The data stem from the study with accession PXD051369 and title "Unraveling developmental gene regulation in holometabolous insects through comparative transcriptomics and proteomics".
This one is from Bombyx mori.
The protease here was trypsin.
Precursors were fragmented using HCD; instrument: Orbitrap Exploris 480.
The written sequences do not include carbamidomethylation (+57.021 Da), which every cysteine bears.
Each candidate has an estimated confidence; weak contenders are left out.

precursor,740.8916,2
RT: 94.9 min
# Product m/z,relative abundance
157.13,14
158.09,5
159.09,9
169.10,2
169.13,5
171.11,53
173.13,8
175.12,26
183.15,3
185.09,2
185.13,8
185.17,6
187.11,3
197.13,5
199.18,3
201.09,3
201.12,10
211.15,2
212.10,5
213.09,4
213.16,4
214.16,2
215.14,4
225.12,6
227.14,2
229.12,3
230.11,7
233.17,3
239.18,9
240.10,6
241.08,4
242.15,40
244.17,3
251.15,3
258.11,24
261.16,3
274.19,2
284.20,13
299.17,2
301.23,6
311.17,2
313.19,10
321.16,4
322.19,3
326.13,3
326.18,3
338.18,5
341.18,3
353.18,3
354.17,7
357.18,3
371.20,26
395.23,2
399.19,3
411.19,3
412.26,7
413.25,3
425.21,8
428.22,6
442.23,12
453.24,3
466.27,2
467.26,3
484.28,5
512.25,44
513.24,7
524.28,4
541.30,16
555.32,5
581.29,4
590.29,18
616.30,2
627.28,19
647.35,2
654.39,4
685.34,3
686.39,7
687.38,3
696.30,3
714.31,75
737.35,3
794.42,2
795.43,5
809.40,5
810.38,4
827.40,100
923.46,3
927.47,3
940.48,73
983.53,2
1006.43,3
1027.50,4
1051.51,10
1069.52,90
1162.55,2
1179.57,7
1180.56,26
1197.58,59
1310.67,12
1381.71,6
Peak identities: 157.13 int(AI-CO), 158.09 y1-NH3, 171.11 b2, 173.13 int(LS-CO), 175.12 y1, 185.13 int(AI), 201.12 int(LS), 214.16 int(IQ-CO), 230.11 int(QE-CO), 240.10 int(QE-H2O), 242.15 int(IQ), 258.11 int(QE), 284.20 b3, 313.19 int(AIQ), 321.16 y2-NH3, 338.18 y2, 353.18 int(IQE-H2O), 371.20 int(IQE), 395.23 b4-NH3, 412.26 b4, 442.23 int(AIQE), 484.28 int(IQEI), 512.25 y4, 524.28 b5-NH3, 541.30 b5, 590.29 y10-H2O²⁺, 627.28 y5, 696.30 y6-H2O, 714.31 y6, 827.40 y7, 940.48 y8, 1051.51 y9-H2O, 1069.52 y9, 1179.57 y10-H2O, 1180.56 y10-NH3, 1197.58 y10, 1310.67 y11, 1381.71 y12
Best match: VAIQEILSDSSYR
Confidence: 0.99
Molecular formula: C64H105N17O23
Theoretical neutral mass: 1479.7569 Da
Share of listed intensity explained: 78%
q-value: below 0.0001
Neutral mass: 1479.769 Da